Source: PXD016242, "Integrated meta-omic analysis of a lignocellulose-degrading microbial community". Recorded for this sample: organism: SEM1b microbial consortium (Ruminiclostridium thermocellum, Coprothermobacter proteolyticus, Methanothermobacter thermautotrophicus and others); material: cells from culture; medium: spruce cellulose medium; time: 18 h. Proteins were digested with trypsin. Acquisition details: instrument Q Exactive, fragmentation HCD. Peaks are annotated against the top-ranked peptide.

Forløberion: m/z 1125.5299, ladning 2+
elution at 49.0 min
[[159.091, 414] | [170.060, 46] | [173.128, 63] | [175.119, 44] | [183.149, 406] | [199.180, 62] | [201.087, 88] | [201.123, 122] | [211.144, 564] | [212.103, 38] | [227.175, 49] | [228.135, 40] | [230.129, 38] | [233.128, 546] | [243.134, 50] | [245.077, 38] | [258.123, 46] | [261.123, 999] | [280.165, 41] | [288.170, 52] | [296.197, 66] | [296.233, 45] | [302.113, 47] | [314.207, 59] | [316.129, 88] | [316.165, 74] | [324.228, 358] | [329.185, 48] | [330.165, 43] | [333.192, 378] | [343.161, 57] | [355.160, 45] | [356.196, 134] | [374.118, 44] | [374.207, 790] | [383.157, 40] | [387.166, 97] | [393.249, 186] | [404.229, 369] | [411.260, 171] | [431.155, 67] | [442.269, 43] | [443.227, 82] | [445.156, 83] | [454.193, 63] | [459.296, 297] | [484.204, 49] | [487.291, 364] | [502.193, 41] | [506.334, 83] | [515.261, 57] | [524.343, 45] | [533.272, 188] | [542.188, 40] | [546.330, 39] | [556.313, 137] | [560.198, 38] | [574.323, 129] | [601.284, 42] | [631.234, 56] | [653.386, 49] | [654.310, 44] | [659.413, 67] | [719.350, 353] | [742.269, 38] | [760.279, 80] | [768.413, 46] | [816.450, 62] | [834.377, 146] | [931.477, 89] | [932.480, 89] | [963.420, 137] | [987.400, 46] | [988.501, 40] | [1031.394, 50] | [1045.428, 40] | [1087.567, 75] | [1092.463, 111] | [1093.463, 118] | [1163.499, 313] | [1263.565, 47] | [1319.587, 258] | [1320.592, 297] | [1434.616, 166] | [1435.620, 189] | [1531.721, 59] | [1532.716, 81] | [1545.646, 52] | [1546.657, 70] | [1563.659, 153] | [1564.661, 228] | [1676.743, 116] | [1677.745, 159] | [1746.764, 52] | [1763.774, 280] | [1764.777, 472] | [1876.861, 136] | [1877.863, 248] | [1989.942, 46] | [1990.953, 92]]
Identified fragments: none made
Candidates: none found